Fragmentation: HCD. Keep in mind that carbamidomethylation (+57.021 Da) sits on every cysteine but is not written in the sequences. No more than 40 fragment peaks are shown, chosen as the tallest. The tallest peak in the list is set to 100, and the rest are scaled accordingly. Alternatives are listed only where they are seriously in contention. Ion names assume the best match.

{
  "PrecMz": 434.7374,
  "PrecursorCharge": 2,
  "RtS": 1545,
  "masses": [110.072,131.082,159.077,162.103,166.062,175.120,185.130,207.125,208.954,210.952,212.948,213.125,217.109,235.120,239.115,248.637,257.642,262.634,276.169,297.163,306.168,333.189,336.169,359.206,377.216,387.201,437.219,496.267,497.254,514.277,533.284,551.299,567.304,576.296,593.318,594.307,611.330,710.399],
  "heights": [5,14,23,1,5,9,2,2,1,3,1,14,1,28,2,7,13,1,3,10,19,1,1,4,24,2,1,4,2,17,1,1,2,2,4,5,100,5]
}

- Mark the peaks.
  y1 +R (175.120), y2 +T (276.169), y3 +T (377.216), y4 +H (514.277), y4(2+) (257.642), y5 +P (611.330), y5(2+) (306.168), y6 +V (710.399), b2 +SA (159.077), y3-18 (359.206), y4-18 (496.267), y4-17 (497.254), y4-18(2+) (248.637), y5-18 (593.318), y5-17 (594.307), y5-18(2+) (297.163), a2 (131.082), int PH-28 (207.125), int PH (235.120), int HT (239.115), int PHT (336.169), int PHTT (437.219), Imm-H (110.072)

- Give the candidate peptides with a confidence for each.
  SAVPHTTR, probability 0.99

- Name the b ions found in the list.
  b2.

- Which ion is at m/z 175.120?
  The signal at m/z 175.120 corresponds to y1, namely the last residue (R), charge 1+.

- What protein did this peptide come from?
  Protein PALS1 (PALS1, Q8N3R9), residues 509 to 516; it is shared, with other genes numbering 1.

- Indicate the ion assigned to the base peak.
  The m/z 611.330 peak is y5, meaning the last 5 residues (PHTTR), charge 1+.